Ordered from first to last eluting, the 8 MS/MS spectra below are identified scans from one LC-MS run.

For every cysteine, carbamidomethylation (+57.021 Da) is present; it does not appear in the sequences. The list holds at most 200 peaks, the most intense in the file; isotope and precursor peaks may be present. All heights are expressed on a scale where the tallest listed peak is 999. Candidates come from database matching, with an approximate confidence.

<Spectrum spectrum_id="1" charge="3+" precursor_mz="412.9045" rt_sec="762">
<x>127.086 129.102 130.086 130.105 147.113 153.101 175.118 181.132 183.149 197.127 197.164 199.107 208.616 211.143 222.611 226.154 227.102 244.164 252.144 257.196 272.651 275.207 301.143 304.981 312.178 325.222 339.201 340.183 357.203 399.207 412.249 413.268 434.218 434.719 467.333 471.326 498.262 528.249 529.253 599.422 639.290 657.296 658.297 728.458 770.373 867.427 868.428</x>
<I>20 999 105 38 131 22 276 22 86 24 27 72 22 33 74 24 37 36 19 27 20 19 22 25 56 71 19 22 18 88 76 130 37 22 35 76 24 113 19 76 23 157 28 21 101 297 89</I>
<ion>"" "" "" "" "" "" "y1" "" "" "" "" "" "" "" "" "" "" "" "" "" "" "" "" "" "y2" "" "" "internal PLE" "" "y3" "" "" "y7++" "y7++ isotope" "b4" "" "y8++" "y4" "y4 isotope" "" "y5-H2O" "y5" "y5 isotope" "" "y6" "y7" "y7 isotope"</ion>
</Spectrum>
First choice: LKKPLEESHR
Confidence: secure
Next best: nothing close
PTMs: none; Formula: C54H93N17O16; Explained intensity: 37%; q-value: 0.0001

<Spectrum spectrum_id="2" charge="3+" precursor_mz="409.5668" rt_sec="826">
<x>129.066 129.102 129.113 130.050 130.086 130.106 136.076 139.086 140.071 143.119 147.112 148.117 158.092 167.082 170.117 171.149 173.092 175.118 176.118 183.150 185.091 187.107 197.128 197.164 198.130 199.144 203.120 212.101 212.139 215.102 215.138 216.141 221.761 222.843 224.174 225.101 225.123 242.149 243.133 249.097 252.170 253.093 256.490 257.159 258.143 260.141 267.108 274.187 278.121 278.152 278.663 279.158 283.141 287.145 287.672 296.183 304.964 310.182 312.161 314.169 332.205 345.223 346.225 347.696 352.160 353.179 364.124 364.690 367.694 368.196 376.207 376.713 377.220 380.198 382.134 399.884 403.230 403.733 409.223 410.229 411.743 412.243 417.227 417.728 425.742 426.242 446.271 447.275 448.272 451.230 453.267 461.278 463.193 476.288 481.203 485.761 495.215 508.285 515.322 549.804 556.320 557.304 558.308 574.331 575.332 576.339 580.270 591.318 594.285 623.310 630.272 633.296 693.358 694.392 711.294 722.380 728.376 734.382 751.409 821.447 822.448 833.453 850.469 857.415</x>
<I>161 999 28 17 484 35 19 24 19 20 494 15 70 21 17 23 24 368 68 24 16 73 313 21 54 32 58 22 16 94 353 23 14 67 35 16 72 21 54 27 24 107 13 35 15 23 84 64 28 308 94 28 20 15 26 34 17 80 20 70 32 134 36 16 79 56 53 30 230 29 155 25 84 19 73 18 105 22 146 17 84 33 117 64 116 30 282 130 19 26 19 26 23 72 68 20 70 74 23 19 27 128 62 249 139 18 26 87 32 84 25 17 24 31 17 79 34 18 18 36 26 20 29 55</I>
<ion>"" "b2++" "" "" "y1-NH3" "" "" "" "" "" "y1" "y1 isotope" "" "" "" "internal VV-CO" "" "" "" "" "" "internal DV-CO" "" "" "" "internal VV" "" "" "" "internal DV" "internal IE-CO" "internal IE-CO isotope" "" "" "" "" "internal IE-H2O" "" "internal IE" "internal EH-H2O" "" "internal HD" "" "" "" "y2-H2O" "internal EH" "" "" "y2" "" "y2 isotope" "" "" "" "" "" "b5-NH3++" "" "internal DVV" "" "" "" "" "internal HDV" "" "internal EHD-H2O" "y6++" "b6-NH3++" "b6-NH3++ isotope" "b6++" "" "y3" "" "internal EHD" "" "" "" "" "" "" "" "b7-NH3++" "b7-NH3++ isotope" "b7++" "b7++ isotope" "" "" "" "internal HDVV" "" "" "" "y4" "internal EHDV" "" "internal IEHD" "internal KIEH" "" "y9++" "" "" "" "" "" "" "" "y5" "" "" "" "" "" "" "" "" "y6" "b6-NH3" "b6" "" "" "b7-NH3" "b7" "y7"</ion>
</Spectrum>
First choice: KKIEHDVVMK
Confidence: secure
Next best: nothing close
PTMs: none; Formula: C54H95N15O15S; Explained intensity: 54%; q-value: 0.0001

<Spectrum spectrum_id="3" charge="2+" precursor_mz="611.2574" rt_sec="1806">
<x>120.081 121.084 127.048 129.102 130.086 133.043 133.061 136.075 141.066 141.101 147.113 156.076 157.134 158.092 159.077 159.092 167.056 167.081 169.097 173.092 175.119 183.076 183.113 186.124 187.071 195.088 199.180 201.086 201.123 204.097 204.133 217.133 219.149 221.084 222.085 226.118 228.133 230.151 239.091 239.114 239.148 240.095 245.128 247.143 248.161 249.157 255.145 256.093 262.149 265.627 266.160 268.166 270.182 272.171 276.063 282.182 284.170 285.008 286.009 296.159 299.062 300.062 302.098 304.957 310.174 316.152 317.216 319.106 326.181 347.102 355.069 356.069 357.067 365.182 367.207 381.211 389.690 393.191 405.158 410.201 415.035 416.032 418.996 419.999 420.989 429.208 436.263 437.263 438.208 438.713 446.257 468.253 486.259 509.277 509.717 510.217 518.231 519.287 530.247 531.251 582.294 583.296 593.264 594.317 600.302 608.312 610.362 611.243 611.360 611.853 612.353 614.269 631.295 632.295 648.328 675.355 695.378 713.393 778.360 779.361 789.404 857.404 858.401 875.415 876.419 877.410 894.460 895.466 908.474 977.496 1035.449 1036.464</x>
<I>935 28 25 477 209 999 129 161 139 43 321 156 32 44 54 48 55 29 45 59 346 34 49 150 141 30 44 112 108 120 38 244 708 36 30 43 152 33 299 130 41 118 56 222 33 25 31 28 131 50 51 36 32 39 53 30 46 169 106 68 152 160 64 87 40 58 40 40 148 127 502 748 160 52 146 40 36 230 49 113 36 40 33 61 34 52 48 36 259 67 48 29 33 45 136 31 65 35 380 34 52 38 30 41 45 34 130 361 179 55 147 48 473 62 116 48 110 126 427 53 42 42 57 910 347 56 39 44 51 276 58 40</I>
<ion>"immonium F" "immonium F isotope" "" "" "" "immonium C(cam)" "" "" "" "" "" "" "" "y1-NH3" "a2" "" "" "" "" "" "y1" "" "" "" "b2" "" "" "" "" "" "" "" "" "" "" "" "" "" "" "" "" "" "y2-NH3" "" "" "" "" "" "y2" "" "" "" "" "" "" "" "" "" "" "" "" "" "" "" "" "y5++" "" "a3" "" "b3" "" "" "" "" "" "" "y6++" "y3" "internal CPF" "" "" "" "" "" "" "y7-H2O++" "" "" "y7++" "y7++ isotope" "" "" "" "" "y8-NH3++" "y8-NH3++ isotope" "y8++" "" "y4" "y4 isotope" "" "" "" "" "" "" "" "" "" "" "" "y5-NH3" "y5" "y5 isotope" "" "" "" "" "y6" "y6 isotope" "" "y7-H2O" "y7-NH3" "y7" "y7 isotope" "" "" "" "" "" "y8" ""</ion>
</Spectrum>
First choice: ADCPFTHMSR
Confidence: secure
Next best: nothing close
PTMs: only the fixed ones; Formula: C50H76N16O16S2; Explained intensity: 39%; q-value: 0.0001

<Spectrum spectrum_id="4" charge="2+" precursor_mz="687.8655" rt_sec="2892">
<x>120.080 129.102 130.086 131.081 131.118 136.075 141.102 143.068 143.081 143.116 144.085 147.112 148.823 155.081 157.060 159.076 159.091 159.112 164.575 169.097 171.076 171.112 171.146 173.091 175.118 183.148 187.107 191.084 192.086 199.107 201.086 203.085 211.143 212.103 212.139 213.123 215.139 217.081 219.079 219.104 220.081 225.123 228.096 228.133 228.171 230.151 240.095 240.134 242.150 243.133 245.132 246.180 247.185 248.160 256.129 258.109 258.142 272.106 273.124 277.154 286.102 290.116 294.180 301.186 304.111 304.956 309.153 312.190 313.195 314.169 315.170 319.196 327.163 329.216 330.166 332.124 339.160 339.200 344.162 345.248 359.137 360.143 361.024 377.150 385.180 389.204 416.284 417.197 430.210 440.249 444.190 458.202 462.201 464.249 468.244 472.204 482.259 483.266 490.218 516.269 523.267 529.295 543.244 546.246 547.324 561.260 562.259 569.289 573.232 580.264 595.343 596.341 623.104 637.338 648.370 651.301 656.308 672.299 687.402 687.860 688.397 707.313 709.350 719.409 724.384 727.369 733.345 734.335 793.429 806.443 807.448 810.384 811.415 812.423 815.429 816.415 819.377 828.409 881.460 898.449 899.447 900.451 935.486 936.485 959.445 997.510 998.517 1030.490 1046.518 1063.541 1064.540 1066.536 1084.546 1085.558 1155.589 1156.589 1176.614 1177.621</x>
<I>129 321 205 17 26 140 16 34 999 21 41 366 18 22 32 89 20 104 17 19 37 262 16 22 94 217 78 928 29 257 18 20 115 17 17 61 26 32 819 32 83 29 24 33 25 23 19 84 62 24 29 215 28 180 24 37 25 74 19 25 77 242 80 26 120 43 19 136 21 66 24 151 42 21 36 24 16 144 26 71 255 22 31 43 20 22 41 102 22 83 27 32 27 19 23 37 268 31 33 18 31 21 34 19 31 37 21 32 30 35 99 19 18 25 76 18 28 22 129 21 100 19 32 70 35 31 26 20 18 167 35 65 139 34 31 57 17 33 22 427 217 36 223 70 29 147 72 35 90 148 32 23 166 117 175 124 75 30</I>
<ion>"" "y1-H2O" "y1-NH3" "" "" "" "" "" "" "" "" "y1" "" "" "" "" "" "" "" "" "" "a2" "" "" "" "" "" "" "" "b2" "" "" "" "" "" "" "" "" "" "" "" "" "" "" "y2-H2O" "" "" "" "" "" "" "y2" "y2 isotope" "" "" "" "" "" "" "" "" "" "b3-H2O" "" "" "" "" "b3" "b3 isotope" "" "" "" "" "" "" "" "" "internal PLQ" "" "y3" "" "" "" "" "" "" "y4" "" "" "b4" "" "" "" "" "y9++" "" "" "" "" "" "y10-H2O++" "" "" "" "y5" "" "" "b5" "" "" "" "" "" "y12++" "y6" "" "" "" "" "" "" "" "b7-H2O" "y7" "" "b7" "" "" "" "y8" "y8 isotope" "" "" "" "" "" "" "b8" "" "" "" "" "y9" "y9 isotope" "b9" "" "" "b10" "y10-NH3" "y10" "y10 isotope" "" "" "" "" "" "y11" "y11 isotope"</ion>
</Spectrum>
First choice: TPLQESATMAVVK
Confidence: secure
Next best: nothing close
PTMs: none; Formula: C59H103N15O20S; Explained intensity: 27%; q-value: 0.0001
Probable second peptide in the scan: SMASVSSEIYATK [z=2] - b2 at 219.079, y2 at 248.160, b3 at 290.116, y3 at 319.196, b4 at 377.150, y4 at 482.259, y5 at 595.343, y6 at 724.384, y7 at 811.415, y8 at 898.449, y9 at 997.510, y10 at 1084.546, y11 at 1155.589

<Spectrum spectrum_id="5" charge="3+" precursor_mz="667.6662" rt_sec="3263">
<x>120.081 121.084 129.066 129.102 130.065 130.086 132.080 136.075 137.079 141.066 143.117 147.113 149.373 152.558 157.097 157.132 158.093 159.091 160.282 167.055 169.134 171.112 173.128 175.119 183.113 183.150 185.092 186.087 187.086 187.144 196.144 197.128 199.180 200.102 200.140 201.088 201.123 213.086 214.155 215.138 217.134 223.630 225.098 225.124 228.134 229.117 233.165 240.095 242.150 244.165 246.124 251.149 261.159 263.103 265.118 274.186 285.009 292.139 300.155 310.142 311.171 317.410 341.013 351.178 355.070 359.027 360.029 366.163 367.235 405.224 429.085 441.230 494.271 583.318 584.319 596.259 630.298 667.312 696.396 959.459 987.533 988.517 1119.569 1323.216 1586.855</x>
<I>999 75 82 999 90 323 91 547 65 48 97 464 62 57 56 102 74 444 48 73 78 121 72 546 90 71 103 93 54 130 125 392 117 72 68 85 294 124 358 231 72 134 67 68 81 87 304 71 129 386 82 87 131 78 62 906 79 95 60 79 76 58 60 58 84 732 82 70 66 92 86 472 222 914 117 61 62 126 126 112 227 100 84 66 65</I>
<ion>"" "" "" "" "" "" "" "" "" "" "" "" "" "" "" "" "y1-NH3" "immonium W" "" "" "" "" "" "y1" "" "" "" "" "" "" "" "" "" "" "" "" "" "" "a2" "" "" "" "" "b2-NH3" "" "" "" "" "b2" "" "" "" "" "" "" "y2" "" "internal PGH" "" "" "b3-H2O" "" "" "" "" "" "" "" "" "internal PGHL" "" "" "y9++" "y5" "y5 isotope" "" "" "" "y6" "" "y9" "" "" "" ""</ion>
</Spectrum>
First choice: QLSWNAAQDPGHLPPDVR
Confidence: probable
Next best: nothing close
PTMs: none; Formula: C88H133N27O27; Explained intensity: 29%; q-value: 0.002

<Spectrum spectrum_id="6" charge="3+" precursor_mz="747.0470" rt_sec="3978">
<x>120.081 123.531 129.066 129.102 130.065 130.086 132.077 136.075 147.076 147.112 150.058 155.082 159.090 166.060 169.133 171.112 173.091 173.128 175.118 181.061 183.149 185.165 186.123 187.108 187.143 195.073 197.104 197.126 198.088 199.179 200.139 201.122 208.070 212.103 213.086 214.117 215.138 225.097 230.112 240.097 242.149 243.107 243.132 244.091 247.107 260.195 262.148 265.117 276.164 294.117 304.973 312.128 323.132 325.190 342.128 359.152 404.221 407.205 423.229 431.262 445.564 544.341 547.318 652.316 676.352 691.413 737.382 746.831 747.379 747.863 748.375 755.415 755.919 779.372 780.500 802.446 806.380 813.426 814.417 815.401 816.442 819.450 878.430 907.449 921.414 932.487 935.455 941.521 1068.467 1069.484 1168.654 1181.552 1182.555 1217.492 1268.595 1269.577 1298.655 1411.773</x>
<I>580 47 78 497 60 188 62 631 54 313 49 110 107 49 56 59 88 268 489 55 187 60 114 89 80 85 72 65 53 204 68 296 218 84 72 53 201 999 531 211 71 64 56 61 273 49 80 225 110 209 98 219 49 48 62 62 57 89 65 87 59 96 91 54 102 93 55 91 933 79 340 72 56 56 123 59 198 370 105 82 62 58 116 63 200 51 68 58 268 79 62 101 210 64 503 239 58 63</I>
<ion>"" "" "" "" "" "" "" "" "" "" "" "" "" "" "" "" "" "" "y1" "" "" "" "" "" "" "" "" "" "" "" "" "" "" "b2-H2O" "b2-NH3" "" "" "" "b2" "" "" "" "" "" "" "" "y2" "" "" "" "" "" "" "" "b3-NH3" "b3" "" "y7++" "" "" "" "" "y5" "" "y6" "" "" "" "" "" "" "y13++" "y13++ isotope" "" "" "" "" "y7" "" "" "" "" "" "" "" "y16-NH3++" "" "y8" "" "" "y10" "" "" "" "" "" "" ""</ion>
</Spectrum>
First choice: TQEQQDVLENLKHELATSR
Confidence: secure
Next best: nothing close
PTMs: none; Formula: C93H155N29O35; Explained intensity: 15%; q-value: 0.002

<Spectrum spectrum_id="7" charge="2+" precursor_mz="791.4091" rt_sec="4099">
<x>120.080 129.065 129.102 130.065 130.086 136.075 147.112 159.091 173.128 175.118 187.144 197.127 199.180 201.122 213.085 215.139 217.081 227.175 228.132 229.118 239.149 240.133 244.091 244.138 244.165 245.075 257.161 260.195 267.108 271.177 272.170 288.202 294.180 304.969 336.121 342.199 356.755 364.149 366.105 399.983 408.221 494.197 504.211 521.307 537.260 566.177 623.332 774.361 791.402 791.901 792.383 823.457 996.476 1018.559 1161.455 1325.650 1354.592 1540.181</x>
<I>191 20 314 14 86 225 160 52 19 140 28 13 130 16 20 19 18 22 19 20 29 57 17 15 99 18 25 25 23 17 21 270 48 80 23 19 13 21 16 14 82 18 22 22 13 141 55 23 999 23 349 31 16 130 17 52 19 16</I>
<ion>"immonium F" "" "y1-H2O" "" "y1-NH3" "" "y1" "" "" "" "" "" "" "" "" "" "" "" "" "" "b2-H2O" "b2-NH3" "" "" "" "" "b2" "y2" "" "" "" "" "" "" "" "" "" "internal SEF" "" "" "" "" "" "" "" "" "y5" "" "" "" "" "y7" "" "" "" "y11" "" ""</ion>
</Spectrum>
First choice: KQMEELTVSEFLK
Confidence: probable
Next best: nothing close
PTMs: none; Formula: C70H116N16O23S; Explained intensity: 24%; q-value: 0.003

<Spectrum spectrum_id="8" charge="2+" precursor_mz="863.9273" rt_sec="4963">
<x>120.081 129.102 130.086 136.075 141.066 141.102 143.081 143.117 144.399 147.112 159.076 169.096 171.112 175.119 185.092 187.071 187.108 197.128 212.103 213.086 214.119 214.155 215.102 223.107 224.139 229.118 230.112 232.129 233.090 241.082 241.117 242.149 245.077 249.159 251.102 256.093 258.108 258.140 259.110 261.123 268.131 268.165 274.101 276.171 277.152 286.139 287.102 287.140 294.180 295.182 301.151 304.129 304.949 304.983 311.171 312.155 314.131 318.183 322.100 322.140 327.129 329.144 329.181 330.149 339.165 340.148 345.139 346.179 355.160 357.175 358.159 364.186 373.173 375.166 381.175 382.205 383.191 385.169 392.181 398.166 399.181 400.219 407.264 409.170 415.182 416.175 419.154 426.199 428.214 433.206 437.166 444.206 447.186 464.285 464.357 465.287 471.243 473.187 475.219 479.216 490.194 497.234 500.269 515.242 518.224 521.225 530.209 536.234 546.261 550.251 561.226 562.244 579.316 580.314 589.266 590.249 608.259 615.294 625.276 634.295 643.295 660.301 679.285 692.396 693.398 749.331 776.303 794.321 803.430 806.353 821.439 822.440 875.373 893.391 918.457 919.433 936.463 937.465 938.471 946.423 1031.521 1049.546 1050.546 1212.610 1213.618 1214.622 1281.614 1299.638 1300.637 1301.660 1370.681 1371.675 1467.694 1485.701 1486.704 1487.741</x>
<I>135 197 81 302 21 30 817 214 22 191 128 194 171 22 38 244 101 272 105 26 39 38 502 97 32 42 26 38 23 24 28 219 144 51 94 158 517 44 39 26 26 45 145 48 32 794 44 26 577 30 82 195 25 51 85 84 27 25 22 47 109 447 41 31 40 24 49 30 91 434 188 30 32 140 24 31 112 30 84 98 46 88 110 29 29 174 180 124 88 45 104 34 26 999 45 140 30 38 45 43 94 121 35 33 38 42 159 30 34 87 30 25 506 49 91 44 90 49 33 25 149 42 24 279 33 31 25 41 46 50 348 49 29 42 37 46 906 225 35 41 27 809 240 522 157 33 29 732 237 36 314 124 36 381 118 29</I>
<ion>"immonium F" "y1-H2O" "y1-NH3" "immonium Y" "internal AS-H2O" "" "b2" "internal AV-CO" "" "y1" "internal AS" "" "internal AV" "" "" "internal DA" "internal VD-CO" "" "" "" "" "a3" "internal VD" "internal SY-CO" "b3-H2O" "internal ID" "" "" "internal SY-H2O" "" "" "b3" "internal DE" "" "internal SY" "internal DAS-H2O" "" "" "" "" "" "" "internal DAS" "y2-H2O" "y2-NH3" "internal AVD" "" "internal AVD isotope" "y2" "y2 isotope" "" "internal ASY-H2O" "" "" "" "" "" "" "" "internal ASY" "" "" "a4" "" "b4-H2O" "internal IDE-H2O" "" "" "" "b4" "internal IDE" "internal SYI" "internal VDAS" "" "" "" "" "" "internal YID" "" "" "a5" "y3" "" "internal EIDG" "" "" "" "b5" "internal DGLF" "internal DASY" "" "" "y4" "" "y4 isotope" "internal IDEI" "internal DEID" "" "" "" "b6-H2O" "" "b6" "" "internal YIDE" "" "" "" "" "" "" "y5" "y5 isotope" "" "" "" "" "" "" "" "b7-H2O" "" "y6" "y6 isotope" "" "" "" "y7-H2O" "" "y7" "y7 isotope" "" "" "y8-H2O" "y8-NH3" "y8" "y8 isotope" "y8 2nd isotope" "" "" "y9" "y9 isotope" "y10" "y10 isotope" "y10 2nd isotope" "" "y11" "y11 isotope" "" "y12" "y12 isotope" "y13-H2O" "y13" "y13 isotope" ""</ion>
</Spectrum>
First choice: AAVDASYIDEIDGLFK
Confidence: secure
Next best: nothing close
PTMs: none; Formula: C78H119N17O27; Explained intensity: 73%; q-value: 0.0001

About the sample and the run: The sample was obtained from Mus musculus. Recorded for this sample: material: male germ cells; fraction: fraction 2. Digestion was done with trypsin. Data were collected with HCD fragmentation on Q Exactive HF.